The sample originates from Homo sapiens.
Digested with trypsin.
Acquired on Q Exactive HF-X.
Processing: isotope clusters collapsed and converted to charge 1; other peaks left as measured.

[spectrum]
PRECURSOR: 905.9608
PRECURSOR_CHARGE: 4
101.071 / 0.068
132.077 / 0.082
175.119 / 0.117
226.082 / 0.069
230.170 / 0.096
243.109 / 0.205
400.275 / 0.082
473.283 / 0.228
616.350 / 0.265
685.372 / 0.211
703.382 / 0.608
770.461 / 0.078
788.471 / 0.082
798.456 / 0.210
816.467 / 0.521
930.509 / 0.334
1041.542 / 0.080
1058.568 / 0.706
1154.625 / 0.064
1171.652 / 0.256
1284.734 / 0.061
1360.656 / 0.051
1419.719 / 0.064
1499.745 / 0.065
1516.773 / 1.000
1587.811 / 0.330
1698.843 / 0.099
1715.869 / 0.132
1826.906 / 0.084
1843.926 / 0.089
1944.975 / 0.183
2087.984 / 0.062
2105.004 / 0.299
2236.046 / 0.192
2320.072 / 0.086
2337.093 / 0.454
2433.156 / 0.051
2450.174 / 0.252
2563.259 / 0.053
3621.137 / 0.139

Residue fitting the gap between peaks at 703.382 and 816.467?
The difference is 113.085, which corresponds to leucine or isoleucine (L/I), residue mass 113.084.

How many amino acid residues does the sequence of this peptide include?
Its length is 28 residues.

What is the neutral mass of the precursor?
3619.814 Da; that is (m/z − 1.00728) times 4.

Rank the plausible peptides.
(+229.16)-AVTDSINQLITMC(+57.02)TQQAPGQK(+229.16)EC(+57.02)DNALR
Probability: 0.99

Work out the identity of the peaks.
mz,ion
175.119,y1
473.283,y4
1419.719,y10
1516.773,y11
1587.811,y12
1715.869,y13
1843.926,y14
1944.975,y15
2105.004,y16
2236.046,y17
2337.093,y18
2450.174,y19
2563.259,y20
400.275,b2
616.350,b4
703.382,b5
816.467,b6
930.509,b7
1058.568,b8
1171.652,b9
1284.734,b10
1499.745,y11-17
1698.843,y13-17
1826.906,y14-17
2087.984,y16-17
2320.072,y18-17
2433.156,y19-17
685.372,b5-18
798.456,b6-18
1041.542,b8-17
1154.625,b9-17
788.471,a6
243.109,int. NQ
101.071,immonium Q
230.170,whole tag

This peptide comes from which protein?
Talin-1 (TLN1, Q9Y490), residues 1341 to 1368.

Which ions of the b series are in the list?
b2, b4, b5, b6, b7, b8, b9 and b10.

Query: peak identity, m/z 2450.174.
The m/z 2450.174 peak is y19, meaning the last 19 residues (ITMCTQQAPGQKECDNALR), charge 1+.

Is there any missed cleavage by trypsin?
1 found, after K21.